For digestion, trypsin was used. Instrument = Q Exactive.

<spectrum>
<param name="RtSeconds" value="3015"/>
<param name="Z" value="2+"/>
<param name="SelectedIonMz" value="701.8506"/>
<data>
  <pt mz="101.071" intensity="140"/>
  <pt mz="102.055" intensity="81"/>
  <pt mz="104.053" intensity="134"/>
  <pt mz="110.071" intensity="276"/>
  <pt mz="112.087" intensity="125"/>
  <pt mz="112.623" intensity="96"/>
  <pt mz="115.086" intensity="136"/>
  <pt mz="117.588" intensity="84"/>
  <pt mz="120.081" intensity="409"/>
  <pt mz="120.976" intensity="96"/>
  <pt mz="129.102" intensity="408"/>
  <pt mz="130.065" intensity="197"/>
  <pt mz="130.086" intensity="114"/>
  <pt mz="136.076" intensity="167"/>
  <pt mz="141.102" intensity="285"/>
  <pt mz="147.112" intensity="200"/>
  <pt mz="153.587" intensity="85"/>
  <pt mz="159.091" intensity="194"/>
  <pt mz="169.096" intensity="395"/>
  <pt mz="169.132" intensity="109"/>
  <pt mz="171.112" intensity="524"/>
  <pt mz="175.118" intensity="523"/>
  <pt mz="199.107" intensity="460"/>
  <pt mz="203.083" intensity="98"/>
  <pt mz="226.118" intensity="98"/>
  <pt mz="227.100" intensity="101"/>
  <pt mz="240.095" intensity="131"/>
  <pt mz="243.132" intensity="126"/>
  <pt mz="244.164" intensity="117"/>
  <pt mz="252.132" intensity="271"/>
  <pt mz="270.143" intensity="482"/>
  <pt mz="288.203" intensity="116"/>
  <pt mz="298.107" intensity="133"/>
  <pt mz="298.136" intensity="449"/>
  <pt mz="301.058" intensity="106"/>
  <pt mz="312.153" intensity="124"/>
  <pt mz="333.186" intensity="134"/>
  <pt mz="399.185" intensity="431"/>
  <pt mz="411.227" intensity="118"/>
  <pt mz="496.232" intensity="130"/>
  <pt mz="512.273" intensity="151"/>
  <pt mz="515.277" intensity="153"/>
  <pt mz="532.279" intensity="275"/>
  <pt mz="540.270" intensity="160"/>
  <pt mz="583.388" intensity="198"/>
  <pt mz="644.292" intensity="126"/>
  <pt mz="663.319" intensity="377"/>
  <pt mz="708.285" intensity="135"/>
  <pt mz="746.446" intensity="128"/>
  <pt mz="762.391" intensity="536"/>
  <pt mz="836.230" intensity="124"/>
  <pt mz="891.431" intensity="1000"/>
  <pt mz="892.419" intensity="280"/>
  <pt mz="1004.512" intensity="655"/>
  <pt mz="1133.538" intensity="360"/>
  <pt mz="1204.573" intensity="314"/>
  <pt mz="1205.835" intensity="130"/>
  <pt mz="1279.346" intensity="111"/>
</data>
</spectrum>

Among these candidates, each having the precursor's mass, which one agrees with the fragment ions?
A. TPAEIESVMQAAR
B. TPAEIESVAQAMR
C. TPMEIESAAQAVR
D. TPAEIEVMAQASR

D. Matching the b and y ions to the spectrum gives 8 for A, 8 for B, 2 for C and 11 for D.

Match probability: 99%
What each peak is: Q immonium 101.071 | E immonium 102.055 | M immonium 104.053 | R-NH3 immonium 112.087 | int PA-CO 141.102 | int PA 169.096 | a2 171.112 | y1 175.118 | b2 199.107 | int MA 203.083 | int EI 243.132 | b3-H2O 252.132 | b3 270.143 | int PAE 298.136 | y3 333.186 | b4 399.185 | b5 512.273 | y5 532.279 | y6 663.319 | y7 762.391 | y8 891.431 | y9 1004.512